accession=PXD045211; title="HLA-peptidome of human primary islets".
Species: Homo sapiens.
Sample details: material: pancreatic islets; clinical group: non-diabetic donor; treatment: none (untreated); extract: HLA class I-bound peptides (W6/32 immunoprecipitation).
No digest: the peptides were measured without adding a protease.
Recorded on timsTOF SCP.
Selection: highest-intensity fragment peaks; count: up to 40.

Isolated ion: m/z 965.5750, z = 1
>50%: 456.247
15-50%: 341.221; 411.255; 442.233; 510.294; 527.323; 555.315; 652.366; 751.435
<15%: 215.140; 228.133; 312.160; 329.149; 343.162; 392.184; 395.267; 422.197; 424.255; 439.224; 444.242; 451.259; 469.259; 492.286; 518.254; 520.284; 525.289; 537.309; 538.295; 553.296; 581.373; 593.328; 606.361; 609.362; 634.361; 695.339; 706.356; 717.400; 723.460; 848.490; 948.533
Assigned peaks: y(2) at 215.140; y(4) at 411.255; b(2) at 228.133; b(3) at 341.221; b(4) at 456.247; b(5) at 555.315; b(6) at 652.366; b(7) at 751.435; b(8) at 848.490; b(4)-NH3 at 439.224; b(5)-H2O at 537.309; b(5)-NH3 at 538.295; b(6)-H2O at 634.361; a(5) at 527.323; p-NH3 at 948.533; int(DVP) at 312.160
Proposed peptide: NLLDVPVPV
Match probability: 99%
Other contenders: none
Mass error: +8.7 ppm; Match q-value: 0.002; From protein: Dynamin-1-like protein (DNM1L, O00429); Organism: Homo sapiens; Observed mass: 964.568 Da